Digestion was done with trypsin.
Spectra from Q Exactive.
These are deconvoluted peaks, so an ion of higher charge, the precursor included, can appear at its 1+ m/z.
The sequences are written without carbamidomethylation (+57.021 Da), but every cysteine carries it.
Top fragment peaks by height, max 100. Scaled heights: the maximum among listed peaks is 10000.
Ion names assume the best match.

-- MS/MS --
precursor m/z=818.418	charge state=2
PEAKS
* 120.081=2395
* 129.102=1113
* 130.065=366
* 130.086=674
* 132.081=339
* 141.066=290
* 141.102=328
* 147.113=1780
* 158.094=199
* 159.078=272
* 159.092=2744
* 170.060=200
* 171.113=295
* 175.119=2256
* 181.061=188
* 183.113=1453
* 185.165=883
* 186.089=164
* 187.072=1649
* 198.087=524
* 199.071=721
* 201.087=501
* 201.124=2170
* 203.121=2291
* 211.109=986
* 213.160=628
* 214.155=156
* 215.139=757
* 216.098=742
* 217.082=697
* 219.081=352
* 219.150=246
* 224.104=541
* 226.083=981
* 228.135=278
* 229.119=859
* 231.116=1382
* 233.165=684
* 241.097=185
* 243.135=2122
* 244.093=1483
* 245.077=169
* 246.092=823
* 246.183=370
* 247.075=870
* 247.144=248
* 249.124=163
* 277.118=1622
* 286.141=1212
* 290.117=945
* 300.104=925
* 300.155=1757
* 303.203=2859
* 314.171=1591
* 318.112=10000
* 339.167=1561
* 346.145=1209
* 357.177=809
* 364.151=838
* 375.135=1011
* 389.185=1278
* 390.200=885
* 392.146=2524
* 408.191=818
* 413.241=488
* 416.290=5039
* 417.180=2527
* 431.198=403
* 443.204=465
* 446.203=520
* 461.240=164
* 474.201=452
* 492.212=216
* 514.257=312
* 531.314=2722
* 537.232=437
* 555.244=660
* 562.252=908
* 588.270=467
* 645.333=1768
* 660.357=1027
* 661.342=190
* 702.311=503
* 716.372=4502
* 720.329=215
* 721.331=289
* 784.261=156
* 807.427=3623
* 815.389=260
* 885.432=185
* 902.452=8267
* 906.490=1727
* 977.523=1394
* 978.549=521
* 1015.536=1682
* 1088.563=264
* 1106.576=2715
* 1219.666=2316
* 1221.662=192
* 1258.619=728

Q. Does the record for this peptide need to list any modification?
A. Modifications to report: none.

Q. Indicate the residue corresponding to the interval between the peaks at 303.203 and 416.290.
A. A gap of 113.087 fits leucine or isoleucine (L/I), residue mass 113.084.

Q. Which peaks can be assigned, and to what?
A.
mz,ion
318.112,b3
416.290,y4
807.427,y7
303.203,y3
531.314,y5
1106.576,y10
417.180,b4
392.146,internal FED
120.081,F immonium
1219.666,y11
203.121,internal MV-CO
201.124,internal DL-CO
243.135,internal IE
147.113,y1
300.155,internal EAV
906.490,y8
187.072,b2
277.118,internal FE
314.171,internal IEA
977.523,y9
231.116,internal MV
389.185,a4
286.141,internal DLG
346.145,internal DMV
129.102,y1-H2O
660.357,y6
290.117,a3
300.104,b3-H2O
185.165,internal VI-CO
247.075,internal DM
229.119,internal DL
215.139,internal IE-CO
217.082,internal ED-CO
130.086,y1-NH3
213.160,internal VI
201.087,internal EA
413.241,internal VIEA
246.183,y2
219.081,internal DM-CO
171.113,internal AV
159.078,a2
1088.563,y10-H2O
247.144,internal VF
219.150,internal VF-CO
245.077,internal ED
249.124,internal FE-CO

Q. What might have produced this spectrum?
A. ADMVIEAVFEDLGVK
Probability: 99%

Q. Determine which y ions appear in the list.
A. y1, y2, y3, y4, y5, y6, y7, y8, y9, y10 and y11.

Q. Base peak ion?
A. The peak at m/z 318.112 belongs to b3, i.e. the first 3 residues (ADM), charge 1+.